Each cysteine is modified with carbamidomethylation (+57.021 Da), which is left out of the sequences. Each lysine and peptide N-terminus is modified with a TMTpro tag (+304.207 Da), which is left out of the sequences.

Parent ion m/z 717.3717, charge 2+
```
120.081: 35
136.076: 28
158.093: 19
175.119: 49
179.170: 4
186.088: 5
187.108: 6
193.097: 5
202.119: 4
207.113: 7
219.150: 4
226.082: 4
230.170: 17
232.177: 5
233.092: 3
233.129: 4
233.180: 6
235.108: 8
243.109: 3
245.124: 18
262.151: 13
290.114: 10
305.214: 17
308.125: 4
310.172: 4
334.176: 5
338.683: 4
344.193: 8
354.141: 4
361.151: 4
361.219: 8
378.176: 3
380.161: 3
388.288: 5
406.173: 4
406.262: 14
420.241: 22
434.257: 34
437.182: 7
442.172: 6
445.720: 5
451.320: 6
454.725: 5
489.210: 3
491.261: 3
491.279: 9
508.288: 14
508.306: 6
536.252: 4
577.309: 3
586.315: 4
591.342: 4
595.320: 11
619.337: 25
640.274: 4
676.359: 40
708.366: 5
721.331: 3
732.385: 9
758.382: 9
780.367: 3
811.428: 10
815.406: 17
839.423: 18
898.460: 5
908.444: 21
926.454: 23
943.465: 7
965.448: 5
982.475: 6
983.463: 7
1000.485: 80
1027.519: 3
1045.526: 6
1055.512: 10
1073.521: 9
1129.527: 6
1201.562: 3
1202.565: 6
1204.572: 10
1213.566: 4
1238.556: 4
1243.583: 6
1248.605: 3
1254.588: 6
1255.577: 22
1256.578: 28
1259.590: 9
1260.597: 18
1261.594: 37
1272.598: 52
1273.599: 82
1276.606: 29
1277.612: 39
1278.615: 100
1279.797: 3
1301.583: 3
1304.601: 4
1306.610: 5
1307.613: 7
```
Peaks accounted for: immonium F = 120.081, immonium Y = 136.076, y1-NH3 = 158.093, y1 = 175.119, internal GQ = 186.088, internal VS = 187.108, internal SF-CO = 207.113, internal SF = 235.108, internal GQG = 243.109, y2-NH3 = 245.124, y2 = 262.151, internal GYS-H2O = 290.114, cleaved tag = 305.214, internal GYS = 308.125, internal SFV = 334.176, y3-NH3 = 344.193, y3 = 361.219, internal GQGY = 406.173, a1 = 406.262, b1 = 434.257, y4-NH3 = 491.261, b2 = 491.279, y4 = 508.288, y5-H2O = 577.309, a3 = 591.342, y5 = 595.320, b3 = 619.337, b4 = 676.359, parent-H2O++ = 708.366, y6 = 758.382, a5 = 811.428, y7 = 815.406, b5 = 839.423, a6 = 898.460, b6-H2O = 908.444, b6 = 926.454, y8 = 943.465, y9-H2O = 982.475, y9-NH3 = 983.463, y9 = 1000.485, a7 = 1045.526, b7-H2O = 1055.512, b7 = 1073.521
Rank 1: EGQGYSFVSR
Certainty: near certain
PTMs: only the fixed ones; Calculated mass: 1432.7271 Da; Mass error: +1.2 ppm; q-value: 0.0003; Observed mass: 1432.729 Da; Residues the ladder does not order: none

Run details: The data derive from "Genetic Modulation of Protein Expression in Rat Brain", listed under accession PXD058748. Biological source: Rattus norvegicus. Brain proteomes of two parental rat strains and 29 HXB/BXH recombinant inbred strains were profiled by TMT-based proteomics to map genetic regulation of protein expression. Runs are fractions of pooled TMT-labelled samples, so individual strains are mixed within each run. Recorded for this sample: material: whole brain. The protein sample was treated with trypsin for digestion. Data were collected with HCD fragmentation on Orbitrap Fusion.